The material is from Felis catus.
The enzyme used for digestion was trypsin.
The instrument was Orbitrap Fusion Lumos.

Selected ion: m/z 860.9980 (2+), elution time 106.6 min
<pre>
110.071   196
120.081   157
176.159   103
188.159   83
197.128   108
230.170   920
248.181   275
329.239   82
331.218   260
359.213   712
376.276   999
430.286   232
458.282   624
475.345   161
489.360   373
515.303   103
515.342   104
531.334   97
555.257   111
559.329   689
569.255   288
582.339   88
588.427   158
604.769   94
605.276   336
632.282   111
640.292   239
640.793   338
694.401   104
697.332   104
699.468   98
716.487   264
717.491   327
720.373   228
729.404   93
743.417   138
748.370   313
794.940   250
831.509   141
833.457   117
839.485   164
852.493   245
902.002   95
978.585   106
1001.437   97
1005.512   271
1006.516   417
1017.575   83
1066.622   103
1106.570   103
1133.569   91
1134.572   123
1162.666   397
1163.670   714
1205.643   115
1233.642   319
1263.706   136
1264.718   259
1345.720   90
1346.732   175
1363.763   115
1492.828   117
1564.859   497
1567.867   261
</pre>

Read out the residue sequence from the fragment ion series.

Precursor at m/z 860.9980 and 2+, hence neutral mass 1719.981 Da.

From the C-terminus, the y series, with water plus one proton (19.018) as its origin:
y1 376.276: +357.258 = K(+229.16)
y2 489.360: +113.084 = L/I
y3 588.427: +99.067 = V
y4 716.487: +128.060 = Q
y5 831.509: +115.022 = D
y6 978.585: +147.076 = F
y8 1162.666: +184.081 = a gap that fits P + S (order open)
y9 1263.706: +101.040 = T
The last y ion falls 457.28 short of MH+, which corresponds to a gap that fits D + L/I, or E + V, after taking off the terminal +229.16 (order open)

b series (read from the N-terminus; start 1.007, a proton):
b1 359.213: +358.206 = E with the terminal +229.16
b2 458.282: +99.069 = V
b3 559.329: +101.047 = T
b5 743.417: +184.088 = a gap that fits P + S (order open)
b7 1005.512: +262.095 = a gap that fits D + F, or M + M (order open)
b8 1133.569: +128.057 = Q
b10 1345.720: +212.151 = a gap that fits L/I + V (order open)
Remainder from the last b ion to MH+ minus water: 357.26 = K(+229.16)

The steps fix [TMT6plex]-EVT[184.088]FDQVLK[TMT6plex], where a mass stands for residues that they leave open. Any L could be I.

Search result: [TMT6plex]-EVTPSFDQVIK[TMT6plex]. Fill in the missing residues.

PS accounts for the 184.088 gap (calc. 184.085).
Calculated mass 1719.981 Da; observed 1719.981 Da.

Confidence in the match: 99%
Matched peaks:
- 120.081: immonium F
- 230.170: tag ion
- 331.218: a1
- 359.213: b1
- 376.276: y1
- 430.286: a2
- 458.282: b2
- 489.360: y2
- 531.334: a3
- 559.329: b3
- 588.427: y3
- 716.487: y4
- 743.417: b5
- 831.509: y5
- 852.493: precursor-NH3++
- 978.585: y6
- 1005.512: b7
- 1133.569: b8
- 1134.572: b8 13C
- 1162.666: y8
- 1263.706: y9
- 1345.720: b10